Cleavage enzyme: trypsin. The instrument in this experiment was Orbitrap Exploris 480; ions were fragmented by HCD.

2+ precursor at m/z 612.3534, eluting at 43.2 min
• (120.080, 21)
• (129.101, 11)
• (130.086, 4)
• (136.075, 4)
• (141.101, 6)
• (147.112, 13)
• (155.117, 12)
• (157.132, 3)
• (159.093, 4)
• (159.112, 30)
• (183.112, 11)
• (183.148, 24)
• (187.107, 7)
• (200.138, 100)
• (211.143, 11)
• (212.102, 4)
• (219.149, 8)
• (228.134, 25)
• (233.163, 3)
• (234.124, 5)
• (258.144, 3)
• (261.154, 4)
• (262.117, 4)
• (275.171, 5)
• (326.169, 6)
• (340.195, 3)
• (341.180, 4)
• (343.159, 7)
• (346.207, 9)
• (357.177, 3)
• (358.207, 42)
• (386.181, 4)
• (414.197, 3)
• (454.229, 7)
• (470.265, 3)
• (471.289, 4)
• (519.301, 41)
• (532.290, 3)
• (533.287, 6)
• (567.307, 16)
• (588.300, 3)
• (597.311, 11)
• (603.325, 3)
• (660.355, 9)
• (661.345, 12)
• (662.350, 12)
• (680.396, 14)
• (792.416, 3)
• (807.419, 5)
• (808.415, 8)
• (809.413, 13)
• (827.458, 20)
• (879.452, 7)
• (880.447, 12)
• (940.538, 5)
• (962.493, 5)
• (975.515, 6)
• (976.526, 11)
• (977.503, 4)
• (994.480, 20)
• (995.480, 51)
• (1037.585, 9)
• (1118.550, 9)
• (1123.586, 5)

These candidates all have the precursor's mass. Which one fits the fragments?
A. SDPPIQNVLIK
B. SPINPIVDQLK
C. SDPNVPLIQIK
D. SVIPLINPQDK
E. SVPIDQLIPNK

The peptide is SVPIDQLIPNK (E).

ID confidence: confident, 99%
Fragment assignments: y1-H2O (129.101), y1-NH3 (130.086), y1 (147.112), a2 (159.112), b2 (187.107), y2 (261.154), internal PID (326.169), y3-H2O (340.195), y3-NH3 (341.180), internal IDQ (357.177), y3 (358.207), internal PIDQ (454.229), y4 (471.289), y9²⁺ (519.301), internal PIDQL (567.307), internal PIDQLI (680.396), y7 (827.458), y8 (940.538), y9 (1037.585)